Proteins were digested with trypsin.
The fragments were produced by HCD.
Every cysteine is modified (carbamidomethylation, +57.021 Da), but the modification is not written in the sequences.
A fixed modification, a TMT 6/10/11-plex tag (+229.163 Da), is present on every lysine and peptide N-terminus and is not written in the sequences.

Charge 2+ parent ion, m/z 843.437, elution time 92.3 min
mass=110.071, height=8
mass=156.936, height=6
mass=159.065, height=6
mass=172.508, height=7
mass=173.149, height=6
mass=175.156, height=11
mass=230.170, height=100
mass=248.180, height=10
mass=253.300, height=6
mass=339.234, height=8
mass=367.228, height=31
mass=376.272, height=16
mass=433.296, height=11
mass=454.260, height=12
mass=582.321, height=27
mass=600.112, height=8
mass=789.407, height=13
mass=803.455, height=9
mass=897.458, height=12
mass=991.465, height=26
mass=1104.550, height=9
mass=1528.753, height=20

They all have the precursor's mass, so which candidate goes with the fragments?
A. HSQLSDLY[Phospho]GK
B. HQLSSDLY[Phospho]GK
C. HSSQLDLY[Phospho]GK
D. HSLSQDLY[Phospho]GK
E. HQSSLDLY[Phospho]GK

A.

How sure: 0.99
Fragment assignments:
m/z 110.071: imm. H
m/z 230.170: cleaved tag
m/z 339.234: a1+
m/z 367.228: b1+
m/z 376.272: y1+
m/z 433.296: y2+
m/z 454.260: b2+
m/z 582.321: b3+
m/z 789.407: y4+
m/z 897.458: b6+
m/z 991.465: y6+
m/z 1104.550: y7+